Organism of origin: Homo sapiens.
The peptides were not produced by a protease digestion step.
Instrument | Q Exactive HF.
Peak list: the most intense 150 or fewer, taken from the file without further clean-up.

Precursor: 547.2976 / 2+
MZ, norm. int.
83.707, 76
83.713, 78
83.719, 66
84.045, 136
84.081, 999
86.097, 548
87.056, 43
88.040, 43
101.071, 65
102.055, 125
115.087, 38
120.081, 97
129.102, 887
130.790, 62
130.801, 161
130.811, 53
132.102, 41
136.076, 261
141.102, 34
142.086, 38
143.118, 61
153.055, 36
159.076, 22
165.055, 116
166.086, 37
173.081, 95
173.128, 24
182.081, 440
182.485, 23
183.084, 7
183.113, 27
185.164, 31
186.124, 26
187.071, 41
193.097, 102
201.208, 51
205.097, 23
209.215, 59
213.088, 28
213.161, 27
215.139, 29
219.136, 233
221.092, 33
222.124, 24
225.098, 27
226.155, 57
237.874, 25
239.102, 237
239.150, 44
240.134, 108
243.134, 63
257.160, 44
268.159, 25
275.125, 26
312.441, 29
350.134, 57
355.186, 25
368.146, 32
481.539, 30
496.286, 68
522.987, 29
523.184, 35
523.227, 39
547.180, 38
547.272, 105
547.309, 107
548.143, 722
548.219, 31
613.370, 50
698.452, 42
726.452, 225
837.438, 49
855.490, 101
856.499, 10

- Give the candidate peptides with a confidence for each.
  KQKEVIEGY [99%]

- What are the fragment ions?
  84.05 imm(E-H2O)
84.08 imm(K-NH3)
86.10 imm(L/I)
101.07 imm(Q)
102.06 imm(E)
136.08 imm(Y)
182.08 y1
183.08 y1 M+1
221.09 y2-H2O
239.10 y2
239.15 b2-H2O
240.13 b2-NH3
257.16 b2
350.13 y3-H2O
368.15 y3
496.29 b4-H2O
613.37 b5
698.45 a6
726.45 b6
837.44 y7
855.49 b7
856.50 b7 M+1

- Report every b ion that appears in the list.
  b2, b5, b6 and b7.

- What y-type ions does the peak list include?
  y1, y2, y3 and y7.